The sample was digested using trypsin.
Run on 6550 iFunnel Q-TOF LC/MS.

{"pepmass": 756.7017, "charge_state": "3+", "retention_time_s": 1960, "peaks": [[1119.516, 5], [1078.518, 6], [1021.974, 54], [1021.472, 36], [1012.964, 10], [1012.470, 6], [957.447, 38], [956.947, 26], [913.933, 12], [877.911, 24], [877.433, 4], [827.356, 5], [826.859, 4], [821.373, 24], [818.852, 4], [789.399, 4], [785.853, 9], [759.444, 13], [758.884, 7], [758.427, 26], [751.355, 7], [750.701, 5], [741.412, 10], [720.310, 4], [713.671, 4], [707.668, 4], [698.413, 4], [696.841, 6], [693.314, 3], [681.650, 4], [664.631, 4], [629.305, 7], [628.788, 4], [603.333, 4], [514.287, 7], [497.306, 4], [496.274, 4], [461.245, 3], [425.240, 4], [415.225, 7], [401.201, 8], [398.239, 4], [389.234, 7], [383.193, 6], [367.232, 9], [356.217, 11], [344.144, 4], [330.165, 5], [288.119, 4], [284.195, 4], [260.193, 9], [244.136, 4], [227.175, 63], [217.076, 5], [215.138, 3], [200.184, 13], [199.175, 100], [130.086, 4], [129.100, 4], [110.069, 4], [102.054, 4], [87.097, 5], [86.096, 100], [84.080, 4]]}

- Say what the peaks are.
  84.080 = imm K-NH3 | 86.096 = imm L/I | 102.054 = imm E | 129.100 = y1-H2O | 130.086 = y1-NH3 | 227.175 = b2 | 260.193 = y2 | 288.119 = internal ESA | 330.165 = internal LES | 344.144 = internal VDE | 356.217 = b3 | 389.234 = y3 | 401.201 = internal LESA | 425.240 = b4-H2O | 496.274 = b5-H2O | 514.287 = b5 | 603.333 = y5 | 628.788 = y11++ | 693.314 = y12++ | 696.841 = b13++ | 698.413 = b7 | 720.310 = y13-NH3++ | 750.701 = parent-H2O+++ | 785.853 = y14++ | 789.399 = y7 | 821.373 = y15++ | 877.911 = y16++ | 956.947 = y18++ | 957.447 = y18++ iso1 | 1012.470 = y19-H2O++ | 1012.964 = y19-NH3++ | 1021.472 = y19++ | 1021.974 = y19++ iso1 | 1119.516 = y10

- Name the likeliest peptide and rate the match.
  LLESAIANAEHNESADVDELK (99%)

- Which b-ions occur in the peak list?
  b2, b3, b5, b7 and b13.

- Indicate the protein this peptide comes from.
  Large ribosomal subunit protein uL22 (rplV, G4STL3), residues 50 to 70.

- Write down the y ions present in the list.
  y2, y3, y5, y7, y10, y11, y12, y14, y15, y16, y18 and y19.